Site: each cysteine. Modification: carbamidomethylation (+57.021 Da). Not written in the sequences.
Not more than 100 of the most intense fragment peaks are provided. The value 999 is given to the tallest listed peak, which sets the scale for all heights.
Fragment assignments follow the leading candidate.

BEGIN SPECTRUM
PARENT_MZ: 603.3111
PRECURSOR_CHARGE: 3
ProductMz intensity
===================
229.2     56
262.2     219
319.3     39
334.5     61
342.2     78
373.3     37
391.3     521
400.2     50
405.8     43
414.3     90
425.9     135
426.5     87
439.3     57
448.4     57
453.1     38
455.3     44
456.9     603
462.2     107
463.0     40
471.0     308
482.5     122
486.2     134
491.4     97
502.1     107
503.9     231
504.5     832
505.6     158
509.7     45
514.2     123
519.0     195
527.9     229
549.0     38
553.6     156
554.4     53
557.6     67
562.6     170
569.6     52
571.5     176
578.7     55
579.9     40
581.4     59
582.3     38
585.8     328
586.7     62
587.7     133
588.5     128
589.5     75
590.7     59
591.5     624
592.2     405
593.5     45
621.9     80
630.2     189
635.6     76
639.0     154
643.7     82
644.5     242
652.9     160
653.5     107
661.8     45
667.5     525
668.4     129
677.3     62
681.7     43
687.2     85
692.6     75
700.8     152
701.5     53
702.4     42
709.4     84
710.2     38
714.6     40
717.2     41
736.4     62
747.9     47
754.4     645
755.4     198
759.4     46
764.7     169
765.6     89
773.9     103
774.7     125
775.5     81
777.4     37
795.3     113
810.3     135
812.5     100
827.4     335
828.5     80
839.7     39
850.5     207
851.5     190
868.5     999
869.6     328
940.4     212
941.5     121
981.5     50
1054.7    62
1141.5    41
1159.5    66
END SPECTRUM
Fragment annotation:
y(2)	262.2
y(3)	391.3
y(4)	504.5
y(5)	667.5
y(6)	754.4
y(7)	868.5
y(8)	981.5
y(8)++	491.4
y(11)++	661.8
b(7)	827.4
b(7)++	414.3
b(8)	940.4
b(8)++	471.0
b(9)	1054.7
b(9)++	527.9
b(10)++	571.5
b(12)++	709.4
b(13)++	773.9
y(3)-H2O	373.3
y(6)-H2O	736.4
y(7)-H2O	850.5
y(7)-H2O++	425.9
y(8)-H2O++	482.5
b(5)-H2O	581.4
b(9)-H2O++	519.0
b(10)-H2O++	562.6
b(4) or y(4)-H2O	486.2
b(11)++ or y(11)-H2O++	652.9
y(4) isotope	505.6
y(5) isotope	668.4
y(6) isotope	755.4
b(7) isotope	828.5
y(7) isotope	869.6
b(8) isotope	941.5
Proposed sequence: LKDEINNLNSYIESR - high, 99%
PTMs: none | Formula: C77H126N22O28 | Share of listed intensity explained: 53% | Bonds covered: 8 of 14 | Measured neutral mass: 1806.911 Da

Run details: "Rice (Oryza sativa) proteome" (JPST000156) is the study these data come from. Sample: Oryza sativa. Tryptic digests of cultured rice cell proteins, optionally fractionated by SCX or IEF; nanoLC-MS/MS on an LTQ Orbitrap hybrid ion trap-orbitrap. Sample details: material: undifferentiated cultured cells; extract: tryptic digest. The peptides result from digestion with trypsin. The experiment used LTQ Orbitrap as its mass spectrometer. Expect fragment mass errors of up to 0.5 m/z.